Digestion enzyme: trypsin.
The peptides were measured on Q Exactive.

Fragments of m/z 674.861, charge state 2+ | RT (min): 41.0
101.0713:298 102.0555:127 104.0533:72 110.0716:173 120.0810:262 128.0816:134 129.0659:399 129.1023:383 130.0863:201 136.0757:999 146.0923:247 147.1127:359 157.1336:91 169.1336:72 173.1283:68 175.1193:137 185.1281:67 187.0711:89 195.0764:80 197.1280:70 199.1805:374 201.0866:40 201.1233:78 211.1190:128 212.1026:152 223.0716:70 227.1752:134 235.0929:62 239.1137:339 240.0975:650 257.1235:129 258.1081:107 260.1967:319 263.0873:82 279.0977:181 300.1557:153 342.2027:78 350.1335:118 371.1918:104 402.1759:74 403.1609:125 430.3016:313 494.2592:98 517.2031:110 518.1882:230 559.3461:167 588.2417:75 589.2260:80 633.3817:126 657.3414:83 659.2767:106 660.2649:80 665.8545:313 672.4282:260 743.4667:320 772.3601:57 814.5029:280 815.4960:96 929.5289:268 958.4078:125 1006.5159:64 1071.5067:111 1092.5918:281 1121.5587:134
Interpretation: QQYDAALEGLLK, 99%
Modified residues: none | Theoretical neutral mass: 1347.7034 Da | Explained intensity: 73% | Cleavages seen: 9 of 11 | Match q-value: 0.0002 | Order not fixed by the main ion series: G9-L10
Matched peaks:
147.1127  y1
260.1967  y2
430.3016  y4
559.3461  y5
672.4282  y6
743.4667  y7
814.5029  y8
929.5289  y9
1092.5918  y10
257.1235  b2
129.1023  y1-H2O
130.0863  y1-NH3
239.1137  b2-H2O
240.0975  b2-NH3
402.1759  b3-H2O
403.1609  b3-NH3
517.2031  b4-H2O
518.1882  b4-NH3
588.2417  b5-H2O
589.2260  b5-NH3
659.2767  b6-H2O
660.2649  b6-NH3
772.3601  b7-H2O
1071.5067  b10-H2O
101.0713  a1
665.8545  prec-H2O²⁺
157.1336  int AL-CO
185.1281  int AL
187.0711  int DA
199.1805  int LL-CO
227.1752  int LL
258.1081  int DAA
279.0977  int YD
300.1557  int LEG
350.1335  int YDA
371.1918  int DAAL
102.0555  imm(E)
136.0757  imm(Y)